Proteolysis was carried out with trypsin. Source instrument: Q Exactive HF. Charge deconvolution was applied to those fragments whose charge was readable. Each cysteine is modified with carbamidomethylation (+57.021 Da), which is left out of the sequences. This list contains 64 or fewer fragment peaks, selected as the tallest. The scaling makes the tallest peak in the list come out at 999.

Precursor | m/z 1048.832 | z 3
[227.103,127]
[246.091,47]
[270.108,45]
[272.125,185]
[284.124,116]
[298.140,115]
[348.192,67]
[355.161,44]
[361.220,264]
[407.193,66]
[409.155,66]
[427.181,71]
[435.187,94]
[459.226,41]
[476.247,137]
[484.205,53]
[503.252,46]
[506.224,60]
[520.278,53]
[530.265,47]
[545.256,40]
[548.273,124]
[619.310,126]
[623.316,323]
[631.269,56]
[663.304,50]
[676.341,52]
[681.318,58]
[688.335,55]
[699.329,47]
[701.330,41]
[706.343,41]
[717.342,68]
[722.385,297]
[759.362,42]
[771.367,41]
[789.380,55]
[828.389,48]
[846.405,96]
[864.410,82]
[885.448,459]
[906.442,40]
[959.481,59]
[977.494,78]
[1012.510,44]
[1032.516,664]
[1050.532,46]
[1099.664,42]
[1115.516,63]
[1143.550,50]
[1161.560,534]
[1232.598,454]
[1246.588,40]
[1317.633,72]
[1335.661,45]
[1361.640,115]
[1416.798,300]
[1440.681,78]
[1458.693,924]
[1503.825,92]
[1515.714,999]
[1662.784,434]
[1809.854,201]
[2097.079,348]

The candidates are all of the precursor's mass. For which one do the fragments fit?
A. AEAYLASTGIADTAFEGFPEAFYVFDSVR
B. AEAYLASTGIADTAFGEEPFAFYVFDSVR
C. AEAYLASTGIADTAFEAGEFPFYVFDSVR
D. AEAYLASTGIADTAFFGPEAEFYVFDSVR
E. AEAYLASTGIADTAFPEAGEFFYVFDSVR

Candidate D.

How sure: almost certain
Fragment annotation: {"361.220": "y3", "476.247": "y4", "623.316": "y5", "722.385": "y6", "885.448": "y7", "1032.516": "y8", "1161.560": "y9", "1232.598": "y10", "1361.640": "y11", "681.318": "y11++", "1458.693": "y12", "1515.714": "y13", "1662.784": "y14", "1809.854": "y15", "272.125": "b3", "435.187": "b4", "548.273": "b5", "619.310": "b6", "706.343": "b7", "864.410": "b9", "977.494": "b10", "1143.550": "y9-H2O", "1440.681": "y12-H2O", "530.265": "b5-H2O", "688.335": "b7-H2O", "789.380": "b8-H2O", "846.405": "b9-H2O", "959.481": "b10-H2O", "1246.588": "b13-H2O", "1317.633": "b14-H2O", "407.193": "a4", "520.278": "a5", "227.103": "int(PE)", "284.124": "int(GPE)", "298.140": "int(PEA)", "348.192": "int(AYL)", "355.161": "int(GPEA)", "427.181": "int(PEAE)"}